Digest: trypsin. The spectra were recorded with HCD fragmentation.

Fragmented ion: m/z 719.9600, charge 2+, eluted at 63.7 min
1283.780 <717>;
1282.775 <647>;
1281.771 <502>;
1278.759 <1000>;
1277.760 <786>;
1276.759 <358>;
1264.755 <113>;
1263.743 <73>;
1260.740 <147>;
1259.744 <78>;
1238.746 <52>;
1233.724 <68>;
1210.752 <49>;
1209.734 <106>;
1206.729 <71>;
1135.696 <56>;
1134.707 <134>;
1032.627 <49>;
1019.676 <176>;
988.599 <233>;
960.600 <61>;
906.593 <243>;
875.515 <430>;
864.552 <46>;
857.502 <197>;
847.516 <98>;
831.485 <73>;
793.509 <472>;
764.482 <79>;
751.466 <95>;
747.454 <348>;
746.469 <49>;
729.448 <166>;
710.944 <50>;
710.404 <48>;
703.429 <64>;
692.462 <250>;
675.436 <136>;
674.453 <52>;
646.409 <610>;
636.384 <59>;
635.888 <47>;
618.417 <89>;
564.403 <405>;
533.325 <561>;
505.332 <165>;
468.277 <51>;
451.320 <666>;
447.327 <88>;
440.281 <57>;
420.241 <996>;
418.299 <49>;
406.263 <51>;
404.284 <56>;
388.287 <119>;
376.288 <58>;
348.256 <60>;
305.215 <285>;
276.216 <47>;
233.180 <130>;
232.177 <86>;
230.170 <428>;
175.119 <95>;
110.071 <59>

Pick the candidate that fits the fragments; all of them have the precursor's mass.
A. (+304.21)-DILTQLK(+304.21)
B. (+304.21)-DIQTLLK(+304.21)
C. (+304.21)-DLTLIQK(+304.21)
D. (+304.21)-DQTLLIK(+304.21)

Choice A ((+304.21)-DILTQLK(+304.21)). Matched b and y fragment ions: 12 for A, 8 for B, 8 for C and 6 for D.

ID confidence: 0.99
Matched peaks: 305.22 -> cleaved tag | 420.24 -> b1+ | 451.32 -> y1+ | 505.33 -> a2+ | 533.33 -> b2+ | 564.40 -> y2+ | 618.42 -> a3+ | 646.41 -> b3+ | 674.45 -> y3-H2O+ | 675.44 -> y3-NH3+ | 692.46 -> y3+ | 729.45 -> b4-H2O+ | 747.45 -> b4+ | 793.51 -> y4+ | 847.52 -> a5+ | 857.50 -> b5-H2O+ | 875.52 -> b5+ | 906.59 -> y5+ | 960.60 -> a6+ | 988.60 -> b6+ | 1019.68 -> y6+